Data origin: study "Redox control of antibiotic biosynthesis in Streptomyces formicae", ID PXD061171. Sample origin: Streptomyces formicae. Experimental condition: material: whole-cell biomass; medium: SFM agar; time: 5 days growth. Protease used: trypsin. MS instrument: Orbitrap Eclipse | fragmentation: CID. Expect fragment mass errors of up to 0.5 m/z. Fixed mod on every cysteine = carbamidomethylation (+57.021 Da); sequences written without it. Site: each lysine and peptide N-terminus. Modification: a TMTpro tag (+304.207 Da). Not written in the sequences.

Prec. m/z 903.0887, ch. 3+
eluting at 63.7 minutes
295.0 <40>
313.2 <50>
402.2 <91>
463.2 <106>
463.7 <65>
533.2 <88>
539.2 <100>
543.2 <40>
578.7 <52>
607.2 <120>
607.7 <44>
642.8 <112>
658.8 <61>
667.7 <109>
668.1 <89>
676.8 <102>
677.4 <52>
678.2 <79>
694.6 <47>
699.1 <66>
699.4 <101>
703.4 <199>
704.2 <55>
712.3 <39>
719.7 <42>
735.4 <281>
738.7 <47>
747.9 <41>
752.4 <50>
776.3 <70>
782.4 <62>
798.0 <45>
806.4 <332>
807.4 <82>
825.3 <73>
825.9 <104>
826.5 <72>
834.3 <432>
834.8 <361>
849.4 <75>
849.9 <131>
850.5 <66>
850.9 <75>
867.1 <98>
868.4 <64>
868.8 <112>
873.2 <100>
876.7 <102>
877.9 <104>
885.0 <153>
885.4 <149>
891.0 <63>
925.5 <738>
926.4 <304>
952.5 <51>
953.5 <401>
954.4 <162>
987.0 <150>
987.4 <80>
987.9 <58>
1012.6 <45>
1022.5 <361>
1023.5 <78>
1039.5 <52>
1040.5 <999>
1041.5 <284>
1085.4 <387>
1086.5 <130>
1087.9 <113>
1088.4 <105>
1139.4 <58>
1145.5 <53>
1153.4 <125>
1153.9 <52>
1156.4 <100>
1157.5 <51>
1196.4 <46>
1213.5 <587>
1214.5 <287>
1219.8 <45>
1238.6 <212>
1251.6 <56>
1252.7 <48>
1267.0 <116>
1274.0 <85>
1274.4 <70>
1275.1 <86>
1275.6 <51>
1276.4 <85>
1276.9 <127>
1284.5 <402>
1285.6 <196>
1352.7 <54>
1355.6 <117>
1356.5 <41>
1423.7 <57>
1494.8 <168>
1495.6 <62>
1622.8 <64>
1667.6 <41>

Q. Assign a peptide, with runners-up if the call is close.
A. LDSDAFSPNTAAGACPECHGLGR
How sure: 99%

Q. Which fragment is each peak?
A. 402.2: y4, 539.2: y5, 699.4: y6, 925.5: y8, 463.2: y8++, 1085.4: y9, 543.2: y9++, 1156.4: y10, 578.7: y10++, 1213.5: y11, 607.2: y11++, 1284.5: y12, 642.8: y12++, 1355.6: y13, 678.2: y13++, 1667.6: y16, 834.3: y16++, 877.9: y17++, 987.0: y19++, 1087.9: y21++, 1145.5: y22++, 533.2: b2, 735.4: b4, 806.4: b5, 953.5: b6, 1040.5: b7, 1251.6: b9, 1352.7: b10, 1423.7: b11, 712.3: b11++, 1494.8: b12, 747.9: b12++, 1622.8: b14, 1153.4: b19++, 1238.6: b21++, 1267.0: b22++, 1139.4: y10-NH3, 1022.5: b7-H2O, 703.4: b11-H2O++, 807.4: b5 isotope, 926.4: y8 isotope, 954.4: b6 isotope, 1023.5: b7-H2O isotope, 1041.5: b7 isotope, 1086.5: y9 isotope, 1157.5: y10 isotope, 1214.5: y11 isotope, 1252.7: b9 isotope, 1285.6: y12 isotope, 1356.5: y13 isotope, 1495.6: b12 isotope

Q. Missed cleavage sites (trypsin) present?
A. Missed sites: 0.

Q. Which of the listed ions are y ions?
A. y4, y5, y6, y8, y9, y10, y11, y12, y13, y16, y17, y19, y21 and y22.